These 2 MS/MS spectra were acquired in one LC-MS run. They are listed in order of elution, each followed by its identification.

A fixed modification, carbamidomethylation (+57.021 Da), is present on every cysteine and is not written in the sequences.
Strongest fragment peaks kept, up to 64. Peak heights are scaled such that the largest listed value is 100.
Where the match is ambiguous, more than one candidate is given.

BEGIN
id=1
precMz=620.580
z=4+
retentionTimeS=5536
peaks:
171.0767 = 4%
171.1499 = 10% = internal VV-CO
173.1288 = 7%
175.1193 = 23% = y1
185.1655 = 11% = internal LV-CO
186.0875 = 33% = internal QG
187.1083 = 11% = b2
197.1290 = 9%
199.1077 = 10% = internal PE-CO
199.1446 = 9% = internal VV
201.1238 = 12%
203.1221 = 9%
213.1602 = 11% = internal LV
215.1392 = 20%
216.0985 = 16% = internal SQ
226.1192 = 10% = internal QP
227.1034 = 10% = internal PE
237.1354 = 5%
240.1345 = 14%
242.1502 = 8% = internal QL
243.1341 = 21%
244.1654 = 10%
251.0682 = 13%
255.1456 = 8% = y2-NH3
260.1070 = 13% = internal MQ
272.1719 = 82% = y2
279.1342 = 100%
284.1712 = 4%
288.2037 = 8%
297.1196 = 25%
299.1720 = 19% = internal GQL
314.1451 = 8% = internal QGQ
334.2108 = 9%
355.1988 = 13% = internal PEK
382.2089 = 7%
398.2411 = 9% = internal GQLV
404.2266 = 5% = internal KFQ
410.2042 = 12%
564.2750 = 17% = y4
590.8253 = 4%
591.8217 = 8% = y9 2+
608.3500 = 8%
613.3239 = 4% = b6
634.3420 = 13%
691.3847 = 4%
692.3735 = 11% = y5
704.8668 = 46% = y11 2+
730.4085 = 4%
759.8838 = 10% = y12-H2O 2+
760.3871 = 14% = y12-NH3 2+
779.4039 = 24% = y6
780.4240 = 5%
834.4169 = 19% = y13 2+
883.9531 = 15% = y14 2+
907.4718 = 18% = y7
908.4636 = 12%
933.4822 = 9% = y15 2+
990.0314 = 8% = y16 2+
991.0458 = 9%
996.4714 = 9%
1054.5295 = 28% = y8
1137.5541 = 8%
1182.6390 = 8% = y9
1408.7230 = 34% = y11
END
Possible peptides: {"VSQGQLVVMQPEKFQSKYEPR selected as M+1": "90%"}
Protein: Protein disulfide-isomerase A4 (PDIA4, P13667)

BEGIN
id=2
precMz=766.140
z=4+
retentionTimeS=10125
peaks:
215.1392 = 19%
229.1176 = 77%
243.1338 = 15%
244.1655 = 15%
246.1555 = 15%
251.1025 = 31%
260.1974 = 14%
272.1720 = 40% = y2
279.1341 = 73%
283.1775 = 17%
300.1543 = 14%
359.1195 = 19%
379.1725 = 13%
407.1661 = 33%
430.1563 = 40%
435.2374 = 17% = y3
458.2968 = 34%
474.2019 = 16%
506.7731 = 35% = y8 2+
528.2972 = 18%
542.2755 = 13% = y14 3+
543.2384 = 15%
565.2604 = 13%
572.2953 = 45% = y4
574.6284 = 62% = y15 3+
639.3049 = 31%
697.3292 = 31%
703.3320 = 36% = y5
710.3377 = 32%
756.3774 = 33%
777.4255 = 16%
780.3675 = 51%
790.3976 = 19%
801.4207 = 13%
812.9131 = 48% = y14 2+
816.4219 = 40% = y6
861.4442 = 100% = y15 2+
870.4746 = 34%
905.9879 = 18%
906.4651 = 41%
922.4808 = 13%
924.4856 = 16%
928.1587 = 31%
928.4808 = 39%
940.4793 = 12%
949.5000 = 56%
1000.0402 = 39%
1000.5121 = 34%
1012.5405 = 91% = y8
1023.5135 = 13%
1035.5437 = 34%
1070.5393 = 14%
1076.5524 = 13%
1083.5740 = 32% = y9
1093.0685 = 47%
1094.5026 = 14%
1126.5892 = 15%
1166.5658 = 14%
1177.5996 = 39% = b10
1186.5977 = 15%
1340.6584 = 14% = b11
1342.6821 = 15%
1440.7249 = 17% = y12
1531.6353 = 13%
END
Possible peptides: {"LKYQVLDGEMYPPSVEEAPVLMHYPR": "90%"}
Protein: Prostaglandin G/H synthase 1 (PTGS1, P23219)

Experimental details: Taxon: Homo sapiens. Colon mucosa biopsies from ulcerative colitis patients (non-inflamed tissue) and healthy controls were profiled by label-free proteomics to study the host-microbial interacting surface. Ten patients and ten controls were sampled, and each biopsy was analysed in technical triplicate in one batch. Sample conditions: material: colon mucosa biopsy (sigmoid); clinical group: ulcerative colitis (non-inflamed tissue); method: nanoLC C18, Q Exactive Plus, positive DDA, label-free. Proteolysis: trypsin. Tandem mass spectra were obtained by HCD.